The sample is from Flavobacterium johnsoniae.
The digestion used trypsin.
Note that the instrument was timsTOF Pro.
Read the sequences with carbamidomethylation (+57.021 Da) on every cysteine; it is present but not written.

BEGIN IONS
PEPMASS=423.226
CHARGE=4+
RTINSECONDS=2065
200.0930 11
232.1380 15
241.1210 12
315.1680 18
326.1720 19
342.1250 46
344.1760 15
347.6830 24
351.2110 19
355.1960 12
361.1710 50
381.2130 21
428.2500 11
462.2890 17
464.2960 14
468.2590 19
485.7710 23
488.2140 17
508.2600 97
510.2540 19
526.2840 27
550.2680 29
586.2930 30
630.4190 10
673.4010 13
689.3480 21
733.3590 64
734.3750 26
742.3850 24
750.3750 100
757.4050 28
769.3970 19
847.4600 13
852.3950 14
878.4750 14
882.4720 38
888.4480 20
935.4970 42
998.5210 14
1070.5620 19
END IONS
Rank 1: AKTPEDLGKELFEGR, 90%
Calculated monoisotopic mass: 1688.8733 Da; Explained intensity: 43%; Bonds covered: 5 of 14; Protein: Cytochrome c (SAMN05444388_108134, A0A1M5RGK7); Protein positions: 39-53; Protein's organism: Flavobacterium johnsoniae; Residues whose order the peaks leave open: A1-L7, E10-L11, F12-E13, G14-R15
Ion assignments:
mz,ion
232.1380,y2
315.1680,internal GKE
381.2130,b4-17
428.2500,internal LGKE
468.2590,y8^2
508.2600,y4
510.2540,b5-17
526.2840,b10-18^2
733.3590,y6-17
750.3750,y6
878.4750,y7
935.4970,y8